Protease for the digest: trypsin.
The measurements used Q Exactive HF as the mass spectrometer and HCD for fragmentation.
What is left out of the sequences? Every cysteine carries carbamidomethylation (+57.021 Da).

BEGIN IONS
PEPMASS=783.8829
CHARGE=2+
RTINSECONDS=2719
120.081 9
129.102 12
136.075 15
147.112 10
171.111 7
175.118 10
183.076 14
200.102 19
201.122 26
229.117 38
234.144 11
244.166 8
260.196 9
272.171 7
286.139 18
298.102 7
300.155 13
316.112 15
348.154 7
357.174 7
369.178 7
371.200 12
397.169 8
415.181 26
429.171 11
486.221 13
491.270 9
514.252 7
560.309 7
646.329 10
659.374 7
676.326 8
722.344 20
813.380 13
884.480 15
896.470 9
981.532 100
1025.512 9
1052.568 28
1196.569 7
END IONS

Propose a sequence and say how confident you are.
AQNDIEHLFQHSK
Match probability: 99%
Alternatives: -

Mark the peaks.
200.102 = b2; 183.076 = b2-NH3; 371.200 = y3; 129.102 = y1-H2O; 234.144 = y2; 429.171 = b4; 147.112 = y1; 646.329 = y5; 896.470 = y7; 1025.512 = y8; 120.081 = F immonium; 1196.569 = b10
Further peaks fit a co-eluting peptide: VEADVAPPQVQGDLK, 2+, precursor 783.41. Ions: 229.117 = b2; 260.196 = y2; 300.155 = b3; 415.181 = b4; 514.252 = b5; 659.374 = y6; 884.480 = y8; 981.532 = y9; 1052.568 = y10